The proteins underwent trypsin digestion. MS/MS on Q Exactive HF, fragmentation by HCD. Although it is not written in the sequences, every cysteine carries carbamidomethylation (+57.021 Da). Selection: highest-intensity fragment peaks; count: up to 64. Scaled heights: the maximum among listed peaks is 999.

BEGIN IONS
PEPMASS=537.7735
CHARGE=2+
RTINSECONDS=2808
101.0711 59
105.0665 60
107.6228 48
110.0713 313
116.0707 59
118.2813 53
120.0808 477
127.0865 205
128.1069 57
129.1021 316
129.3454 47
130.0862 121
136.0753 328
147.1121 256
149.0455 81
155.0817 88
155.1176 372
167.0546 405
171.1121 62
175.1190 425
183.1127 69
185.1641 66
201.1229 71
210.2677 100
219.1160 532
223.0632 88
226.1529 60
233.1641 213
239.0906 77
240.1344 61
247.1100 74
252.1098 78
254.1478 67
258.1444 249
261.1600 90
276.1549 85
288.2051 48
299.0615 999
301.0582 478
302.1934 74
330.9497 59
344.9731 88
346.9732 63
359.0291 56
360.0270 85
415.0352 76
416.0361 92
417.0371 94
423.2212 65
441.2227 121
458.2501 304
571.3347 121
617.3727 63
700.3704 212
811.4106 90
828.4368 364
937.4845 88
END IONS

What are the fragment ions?
- 175.12: y1 +R
- 458.25: y3 +PW
- 571.33: y4 +L
- 700.37: y5 +E
- 828.44: y6 +Q
- 247.11: b2 +M(ox)V
- 441.22: y3-NH3
- 811.41: y6-NH3
- 183.11: b2-CH4SO
- 219.12: a2
- 101.07: Imm-Q

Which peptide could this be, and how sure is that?
M(ox)VQELPWR
Confidence: firm, 99%